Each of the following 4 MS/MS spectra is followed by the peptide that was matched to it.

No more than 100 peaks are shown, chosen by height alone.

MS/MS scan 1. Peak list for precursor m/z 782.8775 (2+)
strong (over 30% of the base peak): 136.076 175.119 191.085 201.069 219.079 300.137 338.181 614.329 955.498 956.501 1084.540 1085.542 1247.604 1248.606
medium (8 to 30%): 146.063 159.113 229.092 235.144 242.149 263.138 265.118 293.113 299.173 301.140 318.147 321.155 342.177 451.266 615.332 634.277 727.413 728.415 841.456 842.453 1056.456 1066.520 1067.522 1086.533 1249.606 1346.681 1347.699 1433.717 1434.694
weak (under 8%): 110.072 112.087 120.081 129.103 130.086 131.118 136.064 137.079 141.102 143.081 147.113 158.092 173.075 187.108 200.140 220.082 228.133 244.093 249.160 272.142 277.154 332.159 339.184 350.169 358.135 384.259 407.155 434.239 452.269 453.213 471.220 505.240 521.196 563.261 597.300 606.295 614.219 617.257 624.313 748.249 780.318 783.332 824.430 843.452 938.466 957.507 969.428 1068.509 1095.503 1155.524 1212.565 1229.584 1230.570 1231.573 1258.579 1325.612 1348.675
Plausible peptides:
#1 MSVYENNIYIYR, 99%
Theoretical neutral mass: 1563.7392 Da | Species: Plasmodium falciparum
Identified fragments: y1 (175.119), y2 (338.181), y3 (451.266), y4 (614.329), y5 (727.413), y6 (841.456), y7 (955.498), y8 (1084.540), y9 (1247.604), y10 (1346.681), b2 (219.079), b3 (318.147), y1-17 (158.092), y2-17 (321.155), y3-17 (434.239), y4-17 (597.300), y6-17 (824.430), y7-17 (938.466), y8-17 (1067.522), y9-18 (1229.584), y9-17 (1230.570), b2-18 (201.069), b3-18 (300.137), a2 (191.085), SV-28 internal (159.113), SV internal (187.108), NI-28 internal (200.140), NI internal (228.133), NN internal (229.092), VY-28 internal (235.144), EN internal (244.093), IY-28 internal (249.160), VY internal (263.138), YE-28 internal (265.118), IY internal (277.154), YE internal (293.113), SVY-18 internal (332.159), NNI internal (342.177), SVY internal (350.169), ENN internal (358.135), YEN internal (407.155), ENNI internal (471.220), NNIY internal (505.240), YENN internal (521.196), immonium R-17 (112.087), immonium Y (136.076), immonium Y iso1 (137.079), b2 iso1 (220.082), b3-18 iso1 (301.140), y2 iso1 (339.184), y3 iso1 (452.269), y4 iso1 (615.332), y5 iso1 (728.415), y6 iso1 (842.453), y6 iso2 (843.452), y7 iso1 (956.501), y7 iso2 (957.507), y8 iso1 (1085.542), y9-17 iso1 (1231.573), y9 iso1 (1248.606), y9 iso2 (1249.606)

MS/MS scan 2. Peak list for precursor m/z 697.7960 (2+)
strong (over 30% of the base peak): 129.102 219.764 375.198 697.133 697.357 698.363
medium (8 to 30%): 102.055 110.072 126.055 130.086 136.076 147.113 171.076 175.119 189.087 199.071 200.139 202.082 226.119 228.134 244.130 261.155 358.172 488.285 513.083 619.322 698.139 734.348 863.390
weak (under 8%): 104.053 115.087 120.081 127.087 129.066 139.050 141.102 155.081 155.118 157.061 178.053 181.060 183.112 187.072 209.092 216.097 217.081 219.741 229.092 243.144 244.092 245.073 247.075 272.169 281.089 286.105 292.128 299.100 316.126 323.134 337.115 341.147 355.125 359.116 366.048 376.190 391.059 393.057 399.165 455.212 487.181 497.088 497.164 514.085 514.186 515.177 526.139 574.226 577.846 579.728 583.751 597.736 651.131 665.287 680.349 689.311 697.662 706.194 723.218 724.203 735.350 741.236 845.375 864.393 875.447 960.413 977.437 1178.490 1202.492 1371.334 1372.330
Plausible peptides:
#1 ESSNNEDMLNNK, 99%
Theoretical neutral mass: 1393.5780 Da | Species: Plasmodium falciparum
Identified fragments: y1 (147.113), y2 (261.155), y3 (375.198), y4 (488.285), y5 (619.322), y6 (734.348), y7 (863.390), y8 (977.437), b2 (217.081), y1-18 (129.102), y1-17 (130.086), y2-18 (243.144), y2-17 (244.130), y3-17 (358.172), y7-18 (845.375), y8-17 (960.413), b2-18 (199.071), b3-18 (286.105), b5-18 (514.186), b5-17 (515.177), a1 (102.055), a2 (189.087), SNN internal (316.126), NED internal (359.116), immonium M (104.053), y6 iso1 (735.350), y7 iso1 (864.393)

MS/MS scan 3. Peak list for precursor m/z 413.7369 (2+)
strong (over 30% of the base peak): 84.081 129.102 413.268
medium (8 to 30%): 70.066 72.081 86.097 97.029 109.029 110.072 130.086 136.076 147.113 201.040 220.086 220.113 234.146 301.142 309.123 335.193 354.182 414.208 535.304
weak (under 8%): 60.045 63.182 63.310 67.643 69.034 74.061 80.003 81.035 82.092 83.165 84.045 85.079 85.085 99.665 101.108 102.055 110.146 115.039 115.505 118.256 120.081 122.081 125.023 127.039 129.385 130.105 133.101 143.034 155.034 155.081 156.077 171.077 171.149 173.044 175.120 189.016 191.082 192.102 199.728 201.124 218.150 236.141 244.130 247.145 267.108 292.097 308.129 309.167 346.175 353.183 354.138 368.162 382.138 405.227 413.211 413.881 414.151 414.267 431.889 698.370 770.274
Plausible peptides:
#1 KYSLTSK, 95%
Theoretical neutral mass: 825.4596 Da | Species: Plasmodium falciparum
Identified fragments: y1 (147.113), y2 (234.146), y3 (335.193), y5 (535.304), y6 (698.370), y1-18 (129.102), y1-17 (130.086), a1 (101.108), p-17^2 (405.227), immonium S (60.045), immonium T (74.061), immonium K-17 (84.081), immonium L/I (86.097), immonium Y (136.076), immonium K-17 iso1 (85.085), y1-18 iso1 (130.105)

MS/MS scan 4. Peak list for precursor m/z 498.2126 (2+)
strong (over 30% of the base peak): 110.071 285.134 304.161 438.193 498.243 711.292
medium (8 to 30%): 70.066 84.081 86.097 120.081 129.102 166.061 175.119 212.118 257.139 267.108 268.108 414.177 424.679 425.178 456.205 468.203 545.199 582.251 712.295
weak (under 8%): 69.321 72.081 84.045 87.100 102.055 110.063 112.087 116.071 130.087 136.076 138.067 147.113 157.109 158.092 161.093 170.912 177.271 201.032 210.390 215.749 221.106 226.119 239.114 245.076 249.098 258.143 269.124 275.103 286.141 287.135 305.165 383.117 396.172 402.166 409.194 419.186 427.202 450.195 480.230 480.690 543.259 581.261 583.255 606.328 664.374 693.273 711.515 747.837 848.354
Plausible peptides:
#1 FHEYDER, 99%
Theoretical neutral mass: 994.4145 Da
Identified fragments: y1 (175.119), y2 (304.161), y3 (419.186), y4 (582.251), y5 (711.292), y6 (848.354), y6^2 (424.679), b2 (285.134), b3 (414.177), y1-18 (157.109), y1-17 (158.092), y2-17 (287.135), a2 (257.139), HE-28 internal (239.114), DE internal (245.076), HE-18 internal (249.098), HE internal (267.108), HEYD internal (545.199), immonium E-18 (84.045), immonium E (102.055), immonium H (110.071), immonium R-17 (112.087), immonium F (120.081), immonium Y (136.076), a2 iso1 (258.143), y2 iso1 (305.165), y6^2 iso1 (425.178), y4 iso1 (583.255), y5 iso1 (712.295)

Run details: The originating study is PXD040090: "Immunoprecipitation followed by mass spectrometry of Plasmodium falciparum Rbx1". Derived from Plasmodium falciparum 3D7. Experimental condition: genotype: episomal PfRbx1-myc expression; treatment: Myc-Trap immunoprecipitation; extract: anti-Myc immunoprecipitate eluate. Protease used: trypsin. For these measurements the instrument was Q Exactive HF and fragmentation was done by HCD.